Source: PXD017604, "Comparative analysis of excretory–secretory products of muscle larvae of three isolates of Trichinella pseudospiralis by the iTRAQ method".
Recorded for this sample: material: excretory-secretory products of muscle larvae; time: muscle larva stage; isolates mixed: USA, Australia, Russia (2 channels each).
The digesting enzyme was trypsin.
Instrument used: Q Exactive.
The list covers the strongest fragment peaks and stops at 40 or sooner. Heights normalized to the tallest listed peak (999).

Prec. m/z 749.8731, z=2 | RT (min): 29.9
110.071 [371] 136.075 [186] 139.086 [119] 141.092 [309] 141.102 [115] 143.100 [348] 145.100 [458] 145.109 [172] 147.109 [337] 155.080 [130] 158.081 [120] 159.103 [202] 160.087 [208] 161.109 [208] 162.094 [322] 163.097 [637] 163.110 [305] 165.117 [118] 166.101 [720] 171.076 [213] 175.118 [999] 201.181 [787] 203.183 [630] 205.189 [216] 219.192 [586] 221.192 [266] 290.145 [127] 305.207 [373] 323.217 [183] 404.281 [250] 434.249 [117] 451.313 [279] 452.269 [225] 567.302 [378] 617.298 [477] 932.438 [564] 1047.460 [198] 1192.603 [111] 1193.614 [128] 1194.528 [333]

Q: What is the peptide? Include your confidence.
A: [+304.2054]-FN[+0.9840]SIDNNVDR
Match confidence: 0.99

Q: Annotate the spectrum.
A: 175.118 [y1], 290.145 [y2], 567.302 [b2], 617.298 [y5], 932.438 [y8], 1047.460 [y9]

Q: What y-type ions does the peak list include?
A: y1, y2, y5, y8 and y9.

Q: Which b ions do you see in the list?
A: b2.